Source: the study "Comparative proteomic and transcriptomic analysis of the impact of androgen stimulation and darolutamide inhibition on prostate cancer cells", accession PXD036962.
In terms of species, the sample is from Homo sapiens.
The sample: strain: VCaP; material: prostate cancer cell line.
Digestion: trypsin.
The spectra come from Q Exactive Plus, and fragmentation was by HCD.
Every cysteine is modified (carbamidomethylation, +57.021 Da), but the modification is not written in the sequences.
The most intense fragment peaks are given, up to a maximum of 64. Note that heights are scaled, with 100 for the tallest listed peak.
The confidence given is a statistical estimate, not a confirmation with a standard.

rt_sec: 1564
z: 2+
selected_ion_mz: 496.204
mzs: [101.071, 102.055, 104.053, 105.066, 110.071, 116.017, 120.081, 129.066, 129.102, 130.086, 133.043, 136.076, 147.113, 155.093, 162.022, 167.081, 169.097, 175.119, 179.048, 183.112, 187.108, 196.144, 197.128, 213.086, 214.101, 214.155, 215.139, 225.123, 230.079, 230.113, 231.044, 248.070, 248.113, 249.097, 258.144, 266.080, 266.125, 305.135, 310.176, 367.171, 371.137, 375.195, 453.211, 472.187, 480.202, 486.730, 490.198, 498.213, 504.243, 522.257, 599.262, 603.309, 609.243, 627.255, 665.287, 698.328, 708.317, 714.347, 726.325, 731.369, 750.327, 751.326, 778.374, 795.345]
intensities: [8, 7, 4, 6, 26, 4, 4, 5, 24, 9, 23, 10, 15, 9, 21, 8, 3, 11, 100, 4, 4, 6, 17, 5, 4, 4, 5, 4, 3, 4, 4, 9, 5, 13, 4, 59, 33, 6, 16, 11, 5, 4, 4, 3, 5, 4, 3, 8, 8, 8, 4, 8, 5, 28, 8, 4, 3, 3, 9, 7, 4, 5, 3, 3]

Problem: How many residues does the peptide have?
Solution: The peptide is 8 residues long.

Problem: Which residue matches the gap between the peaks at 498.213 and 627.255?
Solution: A difference of 129.042 is observed; it matches glutamate (E), residue mass 129.043.

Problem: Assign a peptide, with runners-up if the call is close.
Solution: HQTMEVSC
Probability correct: 99%

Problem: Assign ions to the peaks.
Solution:
* 101.071 = immonium Q
* 102.055 = immonium E
* 104.053 = immonium M
* 110.071 = immonium H
* 133.043 = immonium C(cam)
* 169.097 = int VS-H2O
* 179.048 = y1
* 187.108 = int VS
* 230.113 = int QT
* 248.070 = y2-H2O
* 248.113 = b2-H2O
* 249.097 = b2-NH3
* 266.080 = y2
* 266.125 = b2
* 367.171 = b3
* 480.202 = b4-H2O
* 490.198 = int QTME
* 498.213 = b4
* 599.262 = a5
* 609.243 = b5-H2O
* 627.255 = b5
* 698.328 = a6
* 708.317 = b6-H2O
* 726.325 = b6
* 795.345 = b7-H2O

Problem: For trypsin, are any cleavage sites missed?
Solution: No site was missed.

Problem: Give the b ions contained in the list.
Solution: b2, b3, b4, b5 and b6.

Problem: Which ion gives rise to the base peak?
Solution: It is y1 at m/z 179.048: the last residue (C), charge 1+.

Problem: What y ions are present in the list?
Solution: y1 and y2.